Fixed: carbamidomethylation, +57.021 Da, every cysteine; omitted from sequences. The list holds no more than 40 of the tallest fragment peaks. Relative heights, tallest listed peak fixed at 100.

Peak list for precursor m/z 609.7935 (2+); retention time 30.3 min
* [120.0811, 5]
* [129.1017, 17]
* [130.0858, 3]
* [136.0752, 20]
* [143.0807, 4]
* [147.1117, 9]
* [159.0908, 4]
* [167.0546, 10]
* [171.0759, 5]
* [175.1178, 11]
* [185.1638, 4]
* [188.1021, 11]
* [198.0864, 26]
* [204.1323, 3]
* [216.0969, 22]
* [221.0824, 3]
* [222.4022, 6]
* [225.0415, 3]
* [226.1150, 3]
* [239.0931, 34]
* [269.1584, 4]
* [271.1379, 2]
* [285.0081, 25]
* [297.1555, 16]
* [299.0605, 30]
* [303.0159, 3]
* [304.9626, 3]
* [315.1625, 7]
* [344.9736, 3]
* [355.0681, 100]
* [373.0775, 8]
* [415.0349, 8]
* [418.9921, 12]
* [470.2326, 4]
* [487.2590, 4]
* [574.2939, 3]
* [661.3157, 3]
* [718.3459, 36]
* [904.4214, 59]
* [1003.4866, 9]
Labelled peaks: 175.1178 y1; 487.2590 y4; 574.2939 y5; 661.3157 y6; 718.3459 y7; 904.4214 y8; 1003.4866 y9; 216.0969 b2; 315.1625 b3; 470.2326 y4-NH3; 198.0864 b2-H2O; 297.1555 b3-H2O; 188.1021 a2; 159.0908 immonium W
Proposed sequence: NTVWGSSPQSR, probability 99%
PTMs: none
Theoretical neutral mass: 1217.5789 Da
Backbone bonds with an ion: 7 of 10
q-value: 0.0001
Precursor neutral mass: 1217.572 Da
Residues the ladder does not order: N1-T2, P8-S10

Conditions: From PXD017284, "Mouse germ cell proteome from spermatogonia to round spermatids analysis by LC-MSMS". The sample was prepared from Mus musculus. Conditions of this sample: material: male germ cells; fraction: fraction 3. Digestion was done with trypsin. Spectra from Q Exactive HF, fragmentation method HCD.